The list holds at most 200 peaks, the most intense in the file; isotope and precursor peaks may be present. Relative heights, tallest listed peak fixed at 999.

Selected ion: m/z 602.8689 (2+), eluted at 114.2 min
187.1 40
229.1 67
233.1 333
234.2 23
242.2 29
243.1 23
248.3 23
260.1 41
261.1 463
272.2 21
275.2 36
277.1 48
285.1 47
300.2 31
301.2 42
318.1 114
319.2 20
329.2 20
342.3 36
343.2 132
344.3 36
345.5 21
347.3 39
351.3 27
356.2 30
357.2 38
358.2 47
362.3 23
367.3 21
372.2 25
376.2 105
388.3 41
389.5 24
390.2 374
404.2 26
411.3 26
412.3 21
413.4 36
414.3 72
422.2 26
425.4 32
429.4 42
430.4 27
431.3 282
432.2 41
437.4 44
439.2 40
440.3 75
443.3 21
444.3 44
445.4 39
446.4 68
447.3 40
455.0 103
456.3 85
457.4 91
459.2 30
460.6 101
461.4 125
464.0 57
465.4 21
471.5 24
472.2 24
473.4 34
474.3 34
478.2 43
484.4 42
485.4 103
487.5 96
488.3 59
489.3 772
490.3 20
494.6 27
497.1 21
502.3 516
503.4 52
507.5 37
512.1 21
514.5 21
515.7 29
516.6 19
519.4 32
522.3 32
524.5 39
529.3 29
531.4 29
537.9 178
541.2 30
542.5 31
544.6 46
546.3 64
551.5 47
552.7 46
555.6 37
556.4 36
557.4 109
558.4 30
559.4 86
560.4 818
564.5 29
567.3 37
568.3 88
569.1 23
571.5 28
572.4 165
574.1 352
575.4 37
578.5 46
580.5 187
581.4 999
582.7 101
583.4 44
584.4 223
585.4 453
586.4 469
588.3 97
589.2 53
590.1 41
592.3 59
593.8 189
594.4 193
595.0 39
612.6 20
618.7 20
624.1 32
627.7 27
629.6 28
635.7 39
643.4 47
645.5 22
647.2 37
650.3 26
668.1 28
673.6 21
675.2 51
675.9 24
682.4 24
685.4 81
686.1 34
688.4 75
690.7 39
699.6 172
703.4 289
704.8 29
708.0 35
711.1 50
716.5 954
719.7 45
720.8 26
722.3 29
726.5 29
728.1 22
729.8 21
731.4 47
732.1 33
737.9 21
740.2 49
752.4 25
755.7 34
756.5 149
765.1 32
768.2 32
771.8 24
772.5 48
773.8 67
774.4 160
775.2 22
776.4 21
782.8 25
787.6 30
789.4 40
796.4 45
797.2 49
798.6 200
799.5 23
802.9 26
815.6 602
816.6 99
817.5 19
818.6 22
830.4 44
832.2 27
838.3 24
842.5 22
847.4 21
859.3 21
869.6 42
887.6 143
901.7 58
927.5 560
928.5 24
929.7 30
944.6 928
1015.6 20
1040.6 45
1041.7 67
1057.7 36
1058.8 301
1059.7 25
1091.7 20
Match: LFEVITALK(carb)K (very likely)
Elemental formula: C57H97N13O15 | Monoisotopic mass: 1203.7227 Da | Matched intensity: 43% | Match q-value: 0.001 | Taxon: Bacillus subtilis | Observed mass: 1203.723 Da | Order not shown by the fragments: I5-T6
Peak assignments: a2 233.1, b2 261.1, y2 318.1, a3 362.3, b3-18 372.2, b3 390.2, y3 431.3, y3 13C 432.2, a4 461.4, y4-17 485.4, b4 489.3, b4 13C 490.3, y4 502.3, y4 13C 503.4, b5-18 584.4, y5-17 586.4, parent-18^2+ 593.8, b6-18 685.4, b6 703.4, y6 716.5, b7 774.4, y7-17 798.6, y7-17 13C 799.5, y7 815.6, y7 13C 816.6, b8 887.6, y8 944.6, b9-18 1040.6, b9 1058.8, b9 13C 1059.7, y9 1091.7

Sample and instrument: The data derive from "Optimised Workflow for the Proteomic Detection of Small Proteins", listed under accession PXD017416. The sample material stems from Bacillus subtilis subsp. subtilis str. 168. The proteins underwent trypsin digestion. Fragmentation = CID. Expect fragment mass errors of up to 0.5 m/z.